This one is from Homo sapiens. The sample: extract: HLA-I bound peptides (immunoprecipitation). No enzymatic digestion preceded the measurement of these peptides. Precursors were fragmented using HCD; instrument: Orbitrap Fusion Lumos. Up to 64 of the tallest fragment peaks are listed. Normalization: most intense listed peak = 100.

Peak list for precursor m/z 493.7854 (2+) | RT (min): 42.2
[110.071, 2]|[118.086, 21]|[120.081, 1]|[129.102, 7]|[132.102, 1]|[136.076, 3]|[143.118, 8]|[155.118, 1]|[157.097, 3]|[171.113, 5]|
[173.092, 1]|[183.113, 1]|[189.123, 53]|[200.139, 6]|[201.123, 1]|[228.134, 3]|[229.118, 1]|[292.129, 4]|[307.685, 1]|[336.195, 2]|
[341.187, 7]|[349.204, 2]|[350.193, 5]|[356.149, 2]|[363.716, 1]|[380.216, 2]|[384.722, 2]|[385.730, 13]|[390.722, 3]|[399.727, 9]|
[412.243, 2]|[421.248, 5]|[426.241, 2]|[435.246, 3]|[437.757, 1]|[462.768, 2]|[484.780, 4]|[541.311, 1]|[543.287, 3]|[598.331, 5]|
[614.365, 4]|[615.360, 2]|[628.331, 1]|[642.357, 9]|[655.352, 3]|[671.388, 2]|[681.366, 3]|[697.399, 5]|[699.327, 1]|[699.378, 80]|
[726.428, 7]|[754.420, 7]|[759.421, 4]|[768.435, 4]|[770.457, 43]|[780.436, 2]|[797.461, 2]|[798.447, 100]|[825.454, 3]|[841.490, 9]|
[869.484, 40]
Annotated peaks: 118.086 [y1], 129.102 [internal VG-CO], 157.097 [internal VG], 171.113 [a2], 183.113 [internal TV-H2O], 189.123 [y2], 201.123 [internal TV], 228.134 [internal GVA], 341.187 [b7-H2O^2], 350.193 [b7^2], 385.730 [y8-H2O^2], 390.722 [b8-H2O^2], 399.727 [b8^2], 426.241 [b9-H2O^2], 435.246 [b9^2], 484.780 [prec-H2O^2], 541.311 [internal PRSTV], 543.287 [b5], 598.331 [internal PRSTVG], 614.365 [a6], 642.357 [b6], 681.366 [b7-H2O], 699.378 [b7], 770.457 [y8-H2O], 780.436 [b8-H2O], 798.447 [b8], 841.490 [a9], 869.484 [b9]
Leading candidate: TPRSTVGVAV 0.99
Elemental formula: C42H75N13O14
Monoisotopic mass: 985.5556 Da
Share of listed intensity explained: 83%
Backbone bonds with an ion: 5 of 9
Protein: Kelch-like protein 5 (KLHL5, Q96PQ7)
Taxon: Homo sapiens
Observed mass: 985.556 Da
Order taken from the database: T1-T5